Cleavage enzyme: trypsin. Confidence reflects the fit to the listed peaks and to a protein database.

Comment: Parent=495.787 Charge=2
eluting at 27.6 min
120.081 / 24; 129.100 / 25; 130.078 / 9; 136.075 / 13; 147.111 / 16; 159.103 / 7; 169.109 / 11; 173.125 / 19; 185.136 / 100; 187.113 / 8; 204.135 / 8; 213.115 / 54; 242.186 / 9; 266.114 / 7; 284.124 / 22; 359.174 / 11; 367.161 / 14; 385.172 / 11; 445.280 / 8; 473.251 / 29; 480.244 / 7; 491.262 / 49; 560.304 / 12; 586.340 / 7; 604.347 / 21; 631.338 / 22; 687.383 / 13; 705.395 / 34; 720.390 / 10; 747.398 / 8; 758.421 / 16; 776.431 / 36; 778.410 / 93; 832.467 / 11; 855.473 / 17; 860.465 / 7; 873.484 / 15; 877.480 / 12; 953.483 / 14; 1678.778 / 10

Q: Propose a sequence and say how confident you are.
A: LVFADANIK (high, 99%)

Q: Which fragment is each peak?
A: immonium F (120.081) | y(1) (147.111) | y(2)-H2O (242.186) | y(4) (445.280) | y(5) (560.304) | y(6) (631.338) | y(7) (778.410) | y(8)-NH3 (860.465) | y(8) (877.480)

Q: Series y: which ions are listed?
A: y1, y4, y5, y6, y7 and y8.

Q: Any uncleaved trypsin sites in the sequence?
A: Count: 0.

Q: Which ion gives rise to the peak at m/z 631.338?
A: The signal at m/z 631.338 corresponds to y(6), namely the last 6 residues (ADANIK), charge 1+.